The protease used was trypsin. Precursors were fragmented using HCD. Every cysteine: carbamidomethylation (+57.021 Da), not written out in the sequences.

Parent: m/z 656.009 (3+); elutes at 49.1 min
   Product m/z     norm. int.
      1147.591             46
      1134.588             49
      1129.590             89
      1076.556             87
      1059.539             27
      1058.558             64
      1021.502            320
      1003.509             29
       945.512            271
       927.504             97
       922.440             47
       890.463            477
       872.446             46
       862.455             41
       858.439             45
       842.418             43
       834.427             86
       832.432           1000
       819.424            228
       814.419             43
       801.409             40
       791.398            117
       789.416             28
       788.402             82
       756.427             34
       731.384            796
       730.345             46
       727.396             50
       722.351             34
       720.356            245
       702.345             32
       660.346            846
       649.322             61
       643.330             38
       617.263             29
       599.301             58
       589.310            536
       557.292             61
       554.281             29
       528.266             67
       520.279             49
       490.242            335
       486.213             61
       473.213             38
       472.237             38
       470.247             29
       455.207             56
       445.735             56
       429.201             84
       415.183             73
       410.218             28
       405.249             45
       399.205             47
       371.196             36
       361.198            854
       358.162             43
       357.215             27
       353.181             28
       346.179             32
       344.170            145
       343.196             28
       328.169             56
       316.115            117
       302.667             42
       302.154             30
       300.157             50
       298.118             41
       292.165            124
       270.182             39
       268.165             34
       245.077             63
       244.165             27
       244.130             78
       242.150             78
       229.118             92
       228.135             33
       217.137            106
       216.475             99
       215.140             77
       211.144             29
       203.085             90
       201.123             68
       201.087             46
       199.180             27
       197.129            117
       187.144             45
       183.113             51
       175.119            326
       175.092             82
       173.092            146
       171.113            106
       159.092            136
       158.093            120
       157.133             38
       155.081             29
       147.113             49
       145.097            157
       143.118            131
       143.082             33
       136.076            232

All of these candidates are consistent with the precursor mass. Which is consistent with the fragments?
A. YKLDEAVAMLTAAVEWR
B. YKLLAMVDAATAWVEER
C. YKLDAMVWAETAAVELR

A, i.e. YKLDEAVAMLTAAVEWR. Matched b and y ions by option: 21 for A, 4 for B and 5 for C.

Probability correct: 0.99
Annotated peaks: 136.076 = immonium Y, 143.082 = int AA, 143.118 = int AV-CO, 145.097 = int TA-CO, 155.081 = int TA-H2O, 158.093 = y1-NH3, 159.092 = immonium W, 171.113 = int AV, 173.092 = int TA, 175.092 = int AM-CO, 175.119 = y1, 187.144 = int LT-CO, 197.129 = int LT-H2O, 201.087 = int EA, 201.123 = int LD-CO, 203.085 = int AM, 215.140 = int LT, 229.118 = int LD, 242.150 = int AVA, 244.130 = int TAA, 245.077 = int DE, 292.165 = b2, 300.157 = int EAV, 302.154 = int VAM, 316.115 = int DEA, 328.169 = int MLT-H2O, 343.196 = int TAAV, 344.170 = y2-NH3, 346.179 = int MLT, 357.215 = int KLD, 358.162 = int LDE, 361.198 = y2, 405.249 = b3, 410.218 = b7++, 415.183 = int DEAV, 429.201 = int LDEA, 445.735 = b8++, 473.213 = y3-NH3, 490.242 = y3, 520.279 = b4, 589.310 = y4, 649.322 = b5, 660.346 = y5, 702.345 = b6-H2O, 720.356 = b6, 731.384 = y6, 801.409 = b7-H2O, 814.419 = y7-H2O, 819.424 = b7, 832.432 = y7, 872.446 = b8-H2O, 890.463 = b8, 927.504 = y8-H2O, 945.512 = y8, 1021.502 = b9, 1059.539 = y9-NH3, 1076.556 = y9, 1129.590 = y10-H2O, 1134.588 = b10, 1147.591 = y10